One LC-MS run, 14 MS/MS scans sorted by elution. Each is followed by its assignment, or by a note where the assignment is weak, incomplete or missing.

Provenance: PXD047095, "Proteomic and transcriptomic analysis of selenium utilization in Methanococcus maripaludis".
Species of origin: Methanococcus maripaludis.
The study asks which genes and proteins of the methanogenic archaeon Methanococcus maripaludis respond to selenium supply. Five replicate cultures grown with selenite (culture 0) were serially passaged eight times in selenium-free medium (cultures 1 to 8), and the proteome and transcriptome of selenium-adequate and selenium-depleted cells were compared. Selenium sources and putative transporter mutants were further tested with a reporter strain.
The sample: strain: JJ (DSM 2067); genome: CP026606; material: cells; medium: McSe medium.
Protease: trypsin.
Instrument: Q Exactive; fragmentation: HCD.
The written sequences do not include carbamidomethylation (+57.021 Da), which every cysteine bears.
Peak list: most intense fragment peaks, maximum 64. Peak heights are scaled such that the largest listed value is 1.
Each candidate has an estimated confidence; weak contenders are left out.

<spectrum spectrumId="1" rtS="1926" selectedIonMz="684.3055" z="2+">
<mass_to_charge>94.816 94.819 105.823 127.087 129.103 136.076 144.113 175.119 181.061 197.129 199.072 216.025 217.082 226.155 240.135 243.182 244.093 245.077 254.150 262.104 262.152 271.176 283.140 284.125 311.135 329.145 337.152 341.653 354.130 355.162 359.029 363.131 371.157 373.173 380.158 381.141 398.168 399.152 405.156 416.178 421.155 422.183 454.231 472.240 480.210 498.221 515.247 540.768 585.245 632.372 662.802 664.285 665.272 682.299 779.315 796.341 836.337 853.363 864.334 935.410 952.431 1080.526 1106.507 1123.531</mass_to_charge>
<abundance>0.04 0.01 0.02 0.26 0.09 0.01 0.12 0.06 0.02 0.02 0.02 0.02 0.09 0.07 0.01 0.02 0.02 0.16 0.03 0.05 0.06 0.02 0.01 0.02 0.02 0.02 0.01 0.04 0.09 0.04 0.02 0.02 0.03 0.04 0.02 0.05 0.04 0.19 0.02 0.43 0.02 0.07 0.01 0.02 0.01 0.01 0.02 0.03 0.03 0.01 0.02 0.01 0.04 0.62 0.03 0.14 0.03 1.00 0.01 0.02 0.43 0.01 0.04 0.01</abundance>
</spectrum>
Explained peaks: immonium Y at 136.076, y1 at 175.119, a2 at 217.082, int(K[+43.0058]V-CO) at 243.182, b2 at 245.077, y2 at 262.152, int(K[+43.0058]V) at 271.176, y5++ at 341.653, b3-H2O at 398.168, b3-NH3 at 399.152, y3-NH3 at 405.156, b3 at 416.178, int(PYC) at 421.155, y3 at 422.183, b4-NH3 at 498.221, b4 at 515.247, y4 at 585.245, y5-H2O at 664.285, y5-NH3 at 665.272, y5 at 682.299, y6-NH3 at 779.315, y6 at 796.341, y7-NH3 at 836.337, y7 at 853.363, y8-NH3 at 935.410, y8 at 952.431, y9-NH3 at 1106.507, y9 at 1123.531
ID: DEK[+43.0058]VGNPYCSR
Posterior probability: 0.90

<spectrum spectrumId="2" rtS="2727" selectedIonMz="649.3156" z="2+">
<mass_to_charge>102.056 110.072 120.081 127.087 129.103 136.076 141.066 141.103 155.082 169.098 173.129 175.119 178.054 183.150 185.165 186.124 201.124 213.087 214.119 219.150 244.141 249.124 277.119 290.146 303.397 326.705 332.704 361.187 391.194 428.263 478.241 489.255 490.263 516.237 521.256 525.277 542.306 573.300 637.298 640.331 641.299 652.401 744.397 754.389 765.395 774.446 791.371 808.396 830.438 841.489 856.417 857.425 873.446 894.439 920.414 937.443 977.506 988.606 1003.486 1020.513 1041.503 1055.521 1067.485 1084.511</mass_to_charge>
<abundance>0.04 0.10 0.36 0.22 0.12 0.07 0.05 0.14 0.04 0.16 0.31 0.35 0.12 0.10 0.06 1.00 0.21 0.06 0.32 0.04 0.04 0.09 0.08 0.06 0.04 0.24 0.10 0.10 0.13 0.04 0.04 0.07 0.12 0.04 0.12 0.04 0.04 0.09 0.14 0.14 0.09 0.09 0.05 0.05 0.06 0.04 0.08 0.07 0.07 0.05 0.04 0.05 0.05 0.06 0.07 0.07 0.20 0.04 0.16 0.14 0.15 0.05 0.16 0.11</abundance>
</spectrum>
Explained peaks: immonium E at 102.056, immonium F at 120.081, int(VT-CO) at 173.129, y1 at 175.119, a2 at 186.124, int(VT) at 201.124, b2 at 214.119, int(FE-CO) at 249.124, int(FE) at 277.119, y2 at 290.146, b3 at 361.187, y3 at 391.194, y4 at 490.263, y5-CH4SO at 573.300, y5 at 637.298, y6-CH4SO at 744.397, y6-NH3 at 791.371, y6 at 808.396, y7-CH4SO at 873.446, y7-NH3 at 920.414, y7 at 937.443, y8-CH4SO at 1020.513, y8-NH3 at 1067.485, y8 at 1084.511
ID: NVFEK[+43.0058]M[+15.9949]VTDR
Posterior probability: 0.90

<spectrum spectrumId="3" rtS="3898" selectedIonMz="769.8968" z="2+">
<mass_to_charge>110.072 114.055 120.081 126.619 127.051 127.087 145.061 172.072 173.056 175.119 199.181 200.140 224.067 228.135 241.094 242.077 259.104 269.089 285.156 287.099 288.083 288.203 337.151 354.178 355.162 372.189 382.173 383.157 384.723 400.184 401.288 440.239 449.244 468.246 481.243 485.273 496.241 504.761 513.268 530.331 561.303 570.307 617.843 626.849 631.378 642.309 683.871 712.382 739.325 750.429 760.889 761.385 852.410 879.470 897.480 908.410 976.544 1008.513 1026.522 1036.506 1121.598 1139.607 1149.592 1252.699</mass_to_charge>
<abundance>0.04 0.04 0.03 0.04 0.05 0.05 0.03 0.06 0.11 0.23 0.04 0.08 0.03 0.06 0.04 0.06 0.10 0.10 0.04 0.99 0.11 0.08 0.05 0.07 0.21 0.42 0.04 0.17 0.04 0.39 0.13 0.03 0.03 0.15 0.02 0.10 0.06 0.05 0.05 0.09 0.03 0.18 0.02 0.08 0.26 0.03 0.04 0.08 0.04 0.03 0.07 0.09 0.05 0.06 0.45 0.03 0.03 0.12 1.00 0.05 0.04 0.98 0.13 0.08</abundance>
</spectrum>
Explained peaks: immonium H at 110.072, a2 at 145.061, int(GN) at 172.072, b2 at 173.056, y1 at 175.119, int(NI-CO) at 200.140, int(NI) at 228.135, a3 at 259.104, b3-H2O at 269.089, int(GNI) at 285.156, b3 at 287.099, y2 at 288.203, a4 at 372.189, b4-H2O at 382.173, b4-NH3 at 383.157, y6++ at 384.723, b4 at 400.184, y3 at 401.288, y7-H2O++ at 440.239, y7++ at 449.244, int(HTEI) at 481.243, a5 at 485.273, b5-NH3 at 496.241, y8-H2O++ at 504.761, b5 at 513.268, y4 at 530.331, y9-H2O++ at 561.303, y9++ at 570.307, y10-H2O++ at 617.843, y10++ at 626.849, y5 at 631.378, b6 at 642.309, y11++ at 683.871, y12++ at 712.382, y6-H2O at 750.429, precursor-H2O++ at 760.889, precursor-NH3++ at 761.385, y7-H2O at 879.470, y7 at 897.480, b8 at 908.410, y8-H2O at 1008.513, y8 at 1026.522, y9-H2O at 1121.598, y9 at 1139.607, y10 at 1252.699
ID: N[+0.9840]GNIIEEHTEILR
Posterior probability: 0.99

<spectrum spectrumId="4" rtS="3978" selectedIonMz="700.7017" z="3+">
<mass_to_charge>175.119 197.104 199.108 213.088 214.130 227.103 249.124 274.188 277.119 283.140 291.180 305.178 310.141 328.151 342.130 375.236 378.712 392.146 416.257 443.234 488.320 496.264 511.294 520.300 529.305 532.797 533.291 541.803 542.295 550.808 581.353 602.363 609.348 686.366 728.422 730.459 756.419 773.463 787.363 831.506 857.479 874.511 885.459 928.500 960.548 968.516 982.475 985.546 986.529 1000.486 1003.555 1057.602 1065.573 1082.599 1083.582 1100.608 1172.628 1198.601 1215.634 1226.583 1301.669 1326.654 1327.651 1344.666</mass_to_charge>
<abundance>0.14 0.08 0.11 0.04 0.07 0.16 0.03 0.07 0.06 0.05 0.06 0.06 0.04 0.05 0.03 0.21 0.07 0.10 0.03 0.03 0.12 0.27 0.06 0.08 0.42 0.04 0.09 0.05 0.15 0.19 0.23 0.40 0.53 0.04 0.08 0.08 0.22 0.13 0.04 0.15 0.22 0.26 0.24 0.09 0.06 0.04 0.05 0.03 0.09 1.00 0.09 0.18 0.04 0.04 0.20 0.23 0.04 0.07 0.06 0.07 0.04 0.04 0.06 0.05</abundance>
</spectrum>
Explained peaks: y1 at 175.119, b2-NH3 at 197.104, int(PE-CO) at 199.108, int(DP) at 213.088, b2 at 214.130, int(PE) at 227.103, int(FE-CO) at 249.124, y2 at 274.188, int(FE) at 277.119, int(PAN) at 283.140, b6++ at 305.178, int(PET-H2O) at 310.141, int(PET) at 328.151, int(EDP) at 342.130, y3 at 375.236, b7++ at 378.712, int(FED) at 392.146, b8++ at 443.234, y4 at 488.320, b5 at 496.264, y9-H2O++ at 541.803, y9-NH3++ at 542.295, y9++ at 550.808, a6 at 581.353, y5 at 602.363, b6 at 609.348, a7 at 728.422, b7 at 756.419, y6 at 773.463, y7-NH3 at 857.479, y7 at 874.511, b8 at 885.459, b9-H2O at 982.475, y8-H2O at 985.546, y8-NH3 at 986.529, b9 at 1000.486, y8 at 1003.555, y9-H2O at 1082.599, y9-NH3 at 1083.582, y9 at 1100.608, y10-NH3 at 1198.601, y10 at 1215.634, b11 at 1226.583, y11 at 1344.666
ID: GRPANIFEDPETK[+43.0058]NLTVR
Posterior probability: 0.90

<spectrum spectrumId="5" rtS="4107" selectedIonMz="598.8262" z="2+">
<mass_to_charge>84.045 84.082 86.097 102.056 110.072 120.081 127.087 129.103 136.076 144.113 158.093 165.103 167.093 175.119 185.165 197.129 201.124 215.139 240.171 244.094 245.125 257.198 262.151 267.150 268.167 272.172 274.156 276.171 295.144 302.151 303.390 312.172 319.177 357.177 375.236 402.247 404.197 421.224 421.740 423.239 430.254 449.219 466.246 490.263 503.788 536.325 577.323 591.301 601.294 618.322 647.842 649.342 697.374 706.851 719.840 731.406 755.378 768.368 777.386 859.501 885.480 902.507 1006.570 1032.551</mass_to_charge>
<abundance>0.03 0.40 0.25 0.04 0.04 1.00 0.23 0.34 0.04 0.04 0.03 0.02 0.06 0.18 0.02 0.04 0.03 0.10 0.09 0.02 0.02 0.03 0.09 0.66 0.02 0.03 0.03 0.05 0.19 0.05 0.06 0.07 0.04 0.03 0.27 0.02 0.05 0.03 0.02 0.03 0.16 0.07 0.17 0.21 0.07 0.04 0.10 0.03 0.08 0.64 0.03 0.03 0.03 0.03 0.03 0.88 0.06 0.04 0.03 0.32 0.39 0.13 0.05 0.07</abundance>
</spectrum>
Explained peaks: no assignments
ID: no peptide assigned

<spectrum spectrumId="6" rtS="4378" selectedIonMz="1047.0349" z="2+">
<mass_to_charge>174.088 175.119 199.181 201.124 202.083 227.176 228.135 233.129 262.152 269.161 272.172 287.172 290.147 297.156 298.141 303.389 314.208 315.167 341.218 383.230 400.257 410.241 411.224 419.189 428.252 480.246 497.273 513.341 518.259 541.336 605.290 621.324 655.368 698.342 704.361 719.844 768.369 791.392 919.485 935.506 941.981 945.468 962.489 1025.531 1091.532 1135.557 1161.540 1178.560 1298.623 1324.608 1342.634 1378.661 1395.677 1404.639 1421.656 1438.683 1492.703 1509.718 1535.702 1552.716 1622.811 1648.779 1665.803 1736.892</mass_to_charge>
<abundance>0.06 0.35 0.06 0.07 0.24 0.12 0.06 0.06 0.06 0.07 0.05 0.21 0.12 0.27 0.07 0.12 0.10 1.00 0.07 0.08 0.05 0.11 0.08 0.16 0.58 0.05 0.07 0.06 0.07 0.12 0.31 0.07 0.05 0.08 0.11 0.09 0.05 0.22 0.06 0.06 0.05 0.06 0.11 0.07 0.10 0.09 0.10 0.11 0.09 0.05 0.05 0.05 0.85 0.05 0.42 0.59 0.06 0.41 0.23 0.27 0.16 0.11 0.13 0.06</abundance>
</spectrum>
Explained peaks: a2 at 174.088, y1 at 175.119, int(LL-CO) at 199.181, int(SL) at 201.124, b2 at 202.083, int(LL) at 227.176, int(LN) at 228.135, a3 at 287.172, y2 at 290.147, b3-H2O at 297.156, b3-NH3 at 298.141, int(SLL) at 314.208, b3 at 315.167, int(LLN) at 341.218, a4 at 400.257, b4-H2O at 410.241, b4-NH3 at 411.224, y3 at 419.189, b4 at 428.252, a5 at 513.341, y4 at 518.259, b5 at 541.336, y5 at 605.290, y6 at 704.361, y12++ at 719.844, y7 at 791.392, y8-NH3 at 945.468, y8 at 962.489, y9 at 1091.532, y10-NH3 at 1161.540, y10 at 1178.560, y11-NH3 at 1324.608, y12-NH3 at 1421.656, y12 at 1438.683, y13-NH3 at 1535.702, y13 at 1552.716, y14-NH3 at 1648.779, y14 at 1665.803
ID: NSLLLNPYSEK[+43.0058]SVSVEDR
Posterior probability: 0.90

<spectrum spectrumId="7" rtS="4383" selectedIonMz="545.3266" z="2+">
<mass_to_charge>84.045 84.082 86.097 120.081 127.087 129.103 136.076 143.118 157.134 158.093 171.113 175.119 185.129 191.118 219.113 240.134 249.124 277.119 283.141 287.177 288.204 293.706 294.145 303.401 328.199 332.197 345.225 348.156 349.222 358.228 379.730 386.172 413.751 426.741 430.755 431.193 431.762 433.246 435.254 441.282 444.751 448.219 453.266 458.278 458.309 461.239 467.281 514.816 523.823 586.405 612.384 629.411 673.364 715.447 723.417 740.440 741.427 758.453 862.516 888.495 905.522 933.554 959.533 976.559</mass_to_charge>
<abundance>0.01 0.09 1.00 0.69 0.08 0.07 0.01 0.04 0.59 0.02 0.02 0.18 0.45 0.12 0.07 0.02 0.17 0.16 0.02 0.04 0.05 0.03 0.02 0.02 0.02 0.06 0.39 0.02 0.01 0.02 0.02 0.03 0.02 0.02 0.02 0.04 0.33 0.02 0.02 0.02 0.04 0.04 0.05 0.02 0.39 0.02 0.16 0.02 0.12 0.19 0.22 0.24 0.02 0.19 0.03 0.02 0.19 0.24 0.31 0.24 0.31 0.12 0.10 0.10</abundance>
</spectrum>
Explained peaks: immonium E-H2O at 84.045, immonium L/I at 86.097, immonium F at 120.081, int(LG-CO) at 143.118, a2 at 157.134, y1-NH3 at 158.093, int(LG) at 171.113, y1 at 175.119, b2 at 185.129, int(AF-CO) at 191.118, int(AF) at 219.113, int(FE-CO) at 249.124, int(FE) at 277.119, y2 at 288.204, y3-NH3 at 328.199, b3 at 332.197, y3 at 345.225, int(AFE) at 348.156, y6++ at 379.730, a4 at 433.246, y4-NH3 at 441.282, y7-NH3++ at 444.751, int(FEK[+43.0058]) at 448.219, y7++ at 453.266, y4 at 458.309, b4 at 461.239, y5-NH3 at 612.384, y5 at 629.411, y6-H2O at 740.440, y6-NH3 at 741.427, y6 at 758.453, y7-NH3 at 888.495, y7 at 905.522, y8-NH3 at 959.533, y8 at 976.559
ID: LAFEK[+43.0058]LGLR
Posterior probability: 0.90

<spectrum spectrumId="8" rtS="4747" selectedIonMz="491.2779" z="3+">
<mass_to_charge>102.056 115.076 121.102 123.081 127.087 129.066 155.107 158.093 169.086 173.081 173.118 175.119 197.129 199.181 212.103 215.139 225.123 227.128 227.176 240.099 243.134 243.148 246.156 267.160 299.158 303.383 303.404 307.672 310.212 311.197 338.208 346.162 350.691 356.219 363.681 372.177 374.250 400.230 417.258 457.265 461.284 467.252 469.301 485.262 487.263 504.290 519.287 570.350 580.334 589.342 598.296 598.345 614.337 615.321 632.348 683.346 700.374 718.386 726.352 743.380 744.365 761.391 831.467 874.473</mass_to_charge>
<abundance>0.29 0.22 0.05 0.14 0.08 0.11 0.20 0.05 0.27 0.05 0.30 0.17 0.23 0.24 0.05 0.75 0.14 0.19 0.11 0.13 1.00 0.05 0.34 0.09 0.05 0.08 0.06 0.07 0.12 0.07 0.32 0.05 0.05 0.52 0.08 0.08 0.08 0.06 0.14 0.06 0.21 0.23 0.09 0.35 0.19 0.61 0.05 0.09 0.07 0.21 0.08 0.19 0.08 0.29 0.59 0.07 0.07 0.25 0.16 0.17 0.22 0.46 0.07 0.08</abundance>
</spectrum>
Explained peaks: a1 at 102.056, y1-NH3 at 158.093, y1 at 175.119, int(LL-CO) at 199.181, a2 at 215.139, b2-H2O at 225.123, int(LL) at 227.176, b2 at 243.134, y2 at 246.156, y5-H2O++ at 307.672, b3-H2O at 338.208, b3 at 356.219, y3-NH3 at 400.230, y3 at 417.258, a4 at 457.265, b4-H2O at 467.252, int(LLEL) at 469.301, b4 at 485.262, y4-NH3 at 487.263, y4 at 504.290, a5 at 570.350, b5-H2O at 580.334, b5 at 598.345, y5-H2O at 614.337, y5-NH3 at 615.321, y5 at 632.348, y6-H2O at 743.380, y6-NH3 at 744.365, y6 at 761.391, y7 at 874.473
ID: ELLELIEQSK[+43.0058]AR
Posterior probability: 0.90

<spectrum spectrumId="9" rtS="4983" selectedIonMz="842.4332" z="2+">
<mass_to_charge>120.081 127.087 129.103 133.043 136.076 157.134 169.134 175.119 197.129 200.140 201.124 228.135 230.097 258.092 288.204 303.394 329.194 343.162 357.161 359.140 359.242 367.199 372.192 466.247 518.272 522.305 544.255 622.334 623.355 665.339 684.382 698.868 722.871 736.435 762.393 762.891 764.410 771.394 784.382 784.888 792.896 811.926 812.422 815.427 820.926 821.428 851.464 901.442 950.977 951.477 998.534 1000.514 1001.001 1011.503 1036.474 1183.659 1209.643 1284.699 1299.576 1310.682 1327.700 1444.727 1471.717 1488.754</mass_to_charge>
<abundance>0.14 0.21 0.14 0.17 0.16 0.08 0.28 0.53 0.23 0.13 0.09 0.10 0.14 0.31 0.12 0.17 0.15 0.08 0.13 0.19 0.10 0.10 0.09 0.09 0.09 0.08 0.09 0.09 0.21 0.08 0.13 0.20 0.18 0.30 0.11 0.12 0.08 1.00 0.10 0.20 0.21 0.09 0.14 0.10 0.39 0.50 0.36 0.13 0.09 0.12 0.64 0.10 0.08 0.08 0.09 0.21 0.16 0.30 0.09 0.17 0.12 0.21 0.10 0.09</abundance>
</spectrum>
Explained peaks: immonium F at 120.081, immonium C(cam) at 133.043, immonium Y at 136.076, y1 at 175.119, int(PC-CO) at 230.097, int(PC) at 258.092, y2 at 288.204, int(PCT) at 359.140, y3 at 359.242, y4 at 522.305, int(PCTGK) at 544.255, y5 at 623.355, y12++ at 722.871, y6 at 736.435, y13-H2O++ at 762.393, y13-H2O++ 13C at 762.891, y13++ at 771.394, y7 at 851.464, y8 at 998.534, y10 at 1183.659, y11 at 1284.699, y12 at 1444.727
ID: [+43.0058]-VPCTGKFDITYALR
Posterior probability: 0.75
Other possibilities: VPCTGK[+43.0058]FDITYALR (0.10)
Positional isomers that this scan does not fully resolve.

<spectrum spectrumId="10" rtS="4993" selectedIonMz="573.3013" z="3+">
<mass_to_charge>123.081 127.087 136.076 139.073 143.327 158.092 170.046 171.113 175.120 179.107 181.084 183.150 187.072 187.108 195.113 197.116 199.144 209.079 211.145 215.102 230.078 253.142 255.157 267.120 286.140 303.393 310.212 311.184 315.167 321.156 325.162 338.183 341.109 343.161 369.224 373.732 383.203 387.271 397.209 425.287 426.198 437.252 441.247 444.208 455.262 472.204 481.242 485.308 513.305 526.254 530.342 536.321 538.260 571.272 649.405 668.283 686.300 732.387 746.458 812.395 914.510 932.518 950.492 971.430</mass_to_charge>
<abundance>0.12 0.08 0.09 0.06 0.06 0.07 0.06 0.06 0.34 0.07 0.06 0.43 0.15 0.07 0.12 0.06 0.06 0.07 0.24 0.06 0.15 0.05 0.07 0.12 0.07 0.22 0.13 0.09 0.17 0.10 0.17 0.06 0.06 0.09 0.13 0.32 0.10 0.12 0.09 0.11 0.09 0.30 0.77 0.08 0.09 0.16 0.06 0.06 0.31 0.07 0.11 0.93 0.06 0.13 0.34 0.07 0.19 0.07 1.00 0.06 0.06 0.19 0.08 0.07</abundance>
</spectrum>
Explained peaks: immonium Y at 136.076, y1-NH3 at 158.092, int(GI) at 171.113, y1 at 175.120, int(PI-CO) at 183.150, int(GE) at 187.072, int(VD-CO) at 187.108, int(VV) at 199.144, int(PI) at 211.145, int(VD) at 215.102, b3 at 230.078, int(VGE) at 286.140, int(PIV) at 310.212, a4 at 315.167, y2-NH3 at 321.156, y2 at 338.183, b4 at 343.161, y6++ at 373.732, int(GEPI) at 397.209, y3 at 437.252, a5 at 444.208, b5 at 472.204, y4 at 536.321, b6 at 571.272, y5 at 649.405, b7-H2O at 668.283, b7 at 686.300, y6 at 746.458, y8-H2O at 914.510, y8 at 932.518, b10 at 971.430
ID: DGGIEVDVGEPIVVYR via the M+1 peak
Posterior probability: 0.99

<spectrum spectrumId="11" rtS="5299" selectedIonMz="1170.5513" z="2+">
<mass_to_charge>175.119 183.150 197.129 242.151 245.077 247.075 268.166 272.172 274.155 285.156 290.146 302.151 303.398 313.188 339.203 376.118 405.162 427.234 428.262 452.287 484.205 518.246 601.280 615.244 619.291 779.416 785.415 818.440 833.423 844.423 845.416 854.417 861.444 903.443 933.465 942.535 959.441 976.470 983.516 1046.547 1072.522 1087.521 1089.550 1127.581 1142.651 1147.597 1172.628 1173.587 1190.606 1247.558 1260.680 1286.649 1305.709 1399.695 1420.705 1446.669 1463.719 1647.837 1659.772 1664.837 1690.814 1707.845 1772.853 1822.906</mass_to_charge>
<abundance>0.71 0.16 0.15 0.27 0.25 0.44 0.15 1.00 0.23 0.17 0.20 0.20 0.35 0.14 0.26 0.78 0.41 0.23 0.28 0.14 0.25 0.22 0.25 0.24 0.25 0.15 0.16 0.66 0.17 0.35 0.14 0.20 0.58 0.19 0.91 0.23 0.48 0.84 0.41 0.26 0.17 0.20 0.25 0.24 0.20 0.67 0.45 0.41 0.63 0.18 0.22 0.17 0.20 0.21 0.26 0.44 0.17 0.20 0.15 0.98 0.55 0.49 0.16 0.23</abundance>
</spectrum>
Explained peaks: no assignments
ID: none found

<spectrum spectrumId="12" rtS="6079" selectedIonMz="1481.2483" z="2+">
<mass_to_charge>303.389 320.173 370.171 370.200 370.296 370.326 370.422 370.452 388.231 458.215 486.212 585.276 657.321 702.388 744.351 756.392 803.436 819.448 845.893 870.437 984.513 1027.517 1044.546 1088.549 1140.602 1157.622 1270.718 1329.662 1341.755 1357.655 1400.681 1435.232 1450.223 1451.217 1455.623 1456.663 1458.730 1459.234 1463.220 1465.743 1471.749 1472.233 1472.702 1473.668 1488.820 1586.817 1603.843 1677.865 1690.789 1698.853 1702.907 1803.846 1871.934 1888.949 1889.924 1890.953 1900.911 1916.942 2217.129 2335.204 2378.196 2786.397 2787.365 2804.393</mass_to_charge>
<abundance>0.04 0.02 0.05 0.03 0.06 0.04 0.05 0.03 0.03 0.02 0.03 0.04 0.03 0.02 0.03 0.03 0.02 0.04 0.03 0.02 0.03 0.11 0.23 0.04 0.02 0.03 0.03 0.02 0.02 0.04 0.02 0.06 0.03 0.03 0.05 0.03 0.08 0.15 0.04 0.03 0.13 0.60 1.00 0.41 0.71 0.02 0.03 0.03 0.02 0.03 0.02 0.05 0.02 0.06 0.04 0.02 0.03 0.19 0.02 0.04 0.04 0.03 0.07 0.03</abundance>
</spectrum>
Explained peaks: b2 at 320.173, y3 at 388.231, y6 at 702.388, b6 at 744.351, y7 at 803.436, b15++ at 845.893, y10-NH3 at 1027.517, y10 at 1044.546, y11-NH3 at 1140.602, y11 at 1157.622, y12 at 1270.718, y13 at 1341.755, b12 at 1357.655, b13-NH3 at 1455.623, precursor-H2O++ at 1471.749, precursor-NH3++ at 1472.233, y14 at 1488.820, y15-NH3 at 1586.817, y15 at 1603.843, b15 at 1690.789, y16 at 1702.907, b16 at 1803.846, a17 at 1888.949, b17 at 1916.942, y21 at 2217.129, b26 at 2786.397, y26-NH3 at 2787.365, y26 at 2804.393
ID: RYGGFYGPTCVVDFALIPGSTSNIVNR via the M+1 peak
Posterior probability: 0.99

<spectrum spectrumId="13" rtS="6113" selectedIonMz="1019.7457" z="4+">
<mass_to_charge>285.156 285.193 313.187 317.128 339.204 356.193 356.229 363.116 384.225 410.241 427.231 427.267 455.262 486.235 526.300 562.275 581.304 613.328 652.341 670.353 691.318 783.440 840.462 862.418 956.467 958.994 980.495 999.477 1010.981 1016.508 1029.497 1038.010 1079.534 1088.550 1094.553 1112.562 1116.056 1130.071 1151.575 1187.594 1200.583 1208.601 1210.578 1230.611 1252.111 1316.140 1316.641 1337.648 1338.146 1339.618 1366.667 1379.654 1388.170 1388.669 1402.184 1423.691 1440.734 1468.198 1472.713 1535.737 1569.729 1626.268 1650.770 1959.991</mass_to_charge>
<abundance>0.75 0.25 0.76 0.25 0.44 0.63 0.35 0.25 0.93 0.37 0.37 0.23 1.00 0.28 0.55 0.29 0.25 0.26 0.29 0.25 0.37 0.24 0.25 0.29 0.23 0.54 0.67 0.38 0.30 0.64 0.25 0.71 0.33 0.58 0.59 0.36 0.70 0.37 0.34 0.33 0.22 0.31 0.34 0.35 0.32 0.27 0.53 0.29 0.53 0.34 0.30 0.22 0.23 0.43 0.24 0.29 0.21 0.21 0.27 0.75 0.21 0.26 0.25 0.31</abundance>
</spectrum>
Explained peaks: no assignments
ID: unidentified

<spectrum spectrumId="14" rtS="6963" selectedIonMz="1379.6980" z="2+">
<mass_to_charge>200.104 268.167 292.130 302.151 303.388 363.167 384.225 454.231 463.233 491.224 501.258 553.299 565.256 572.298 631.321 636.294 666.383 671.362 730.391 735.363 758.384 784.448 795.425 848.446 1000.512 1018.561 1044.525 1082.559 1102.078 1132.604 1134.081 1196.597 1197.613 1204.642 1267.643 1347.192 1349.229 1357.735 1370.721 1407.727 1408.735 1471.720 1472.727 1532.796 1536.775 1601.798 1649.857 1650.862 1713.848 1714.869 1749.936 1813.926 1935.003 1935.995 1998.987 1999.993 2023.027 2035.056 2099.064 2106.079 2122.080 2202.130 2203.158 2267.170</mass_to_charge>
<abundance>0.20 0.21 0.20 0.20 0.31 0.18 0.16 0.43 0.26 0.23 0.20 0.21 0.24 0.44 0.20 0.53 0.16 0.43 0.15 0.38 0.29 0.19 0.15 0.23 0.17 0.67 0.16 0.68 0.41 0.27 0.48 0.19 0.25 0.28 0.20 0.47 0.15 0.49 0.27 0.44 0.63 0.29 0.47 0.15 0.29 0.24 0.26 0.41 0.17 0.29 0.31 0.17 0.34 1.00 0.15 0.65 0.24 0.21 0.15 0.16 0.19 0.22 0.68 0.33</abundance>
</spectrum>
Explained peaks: b2 at 200.104, int(PAV) at 268.167, int(SGF) at 292.130, int(GFP) at 302.151, int(PAVGE) at 454.231, a5 at 463.233, b5 at 491.224, y4-CH4SO at 501.258, int(PAVGEV) at 553.299, y4 at 565.256, y5-CH4SO at 572.298, y5 at 636.294, y6-CH4SO at 671.362, a8 at 730.391, y6 at 735.363, b8 at 758.384, y7-CH4SO at 784.448, y7 at 848.446, y9-CH4SO at 1018.561, y9 at 1082.559, y10-CH4SO at 1132.604, y10 at 1196.597, y11 at 1267.643, y13-CH4SO at 1407.727, y13-CH4SO 13C at 1408.735, y13 at 1471.720, b15-NH3 at 1472.727, y14-CH4SO at 1536.775, y15-CH4SO at 1649.857, y15-CH4SO 13C at 1650.862, y15 at 1713.848, y18 at 1998.987, y18 13C at 1999.993
ID: AQSGFPAVGEVLEGFANPHLVAGWM[+15.9949]R via the M+2 peak
Posterior probability: 0.90